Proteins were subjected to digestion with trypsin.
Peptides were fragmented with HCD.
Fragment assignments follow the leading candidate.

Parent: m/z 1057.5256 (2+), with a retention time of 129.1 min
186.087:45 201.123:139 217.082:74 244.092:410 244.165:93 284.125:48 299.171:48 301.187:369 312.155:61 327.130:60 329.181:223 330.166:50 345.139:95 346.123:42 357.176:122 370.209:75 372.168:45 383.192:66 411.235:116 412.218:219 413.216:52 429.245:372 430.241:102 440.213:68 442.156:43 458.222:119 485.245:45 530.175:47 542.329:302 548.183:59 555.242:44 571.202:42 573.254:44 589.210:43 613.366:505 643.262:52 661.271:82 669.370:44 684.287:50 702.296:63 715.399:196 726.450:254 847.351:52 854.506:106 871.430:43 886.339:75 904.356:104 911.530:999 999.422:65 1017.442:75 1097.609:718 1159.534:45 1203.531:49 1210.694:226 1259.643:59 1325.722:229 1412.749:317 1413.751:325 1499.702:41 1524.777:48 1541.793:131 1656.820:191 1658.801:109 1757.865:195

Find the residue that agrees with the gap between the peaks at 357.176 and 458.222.
The match is threonine (T): gap 101.046, residue mass 101.048.

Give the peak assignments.
y2 +PK (244.165); y3 +G (301.187); y4 +Q (429.245); y5 +I (542.329); y6 +A (613.366); y7 +I (726.450); y8 +Q (854.506); y9 +G (911.530); y10 +W (1097.609); y11 +L (1210.694); y12 +D (1325.722); y13 +S (1412.749); y14 +E (1541.793); y15 +D (1656.820); y16 +T (1757.865); b3 +GAD (244.092); b4 +I (357.176); b5 +T (458.222); b6 +D (573.254); b7 +E (702.296); b9 +SD (904.356); b10 +L (1017.442); y4-H2O (411.235); y4-NH3 (412.218); y14-NH3 (1524.777); b5-H2O (440.213); b6-H2O (555.242); b7-H2O (684.287); b9-H2O (886.339); b10-H2O (999.422); a4 (329.181); int GQ (186.087); int TD (217.082); int GQI (299.171); int DIT-H2O (312.155); int DIT (330.166); int TDE (346.123); int GQIA (370.209); int WGQ (372.168); y13 isotope (1413.751)

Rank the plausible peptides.
#1 GADITDESDLWGQIAIQGPK (high, 99%)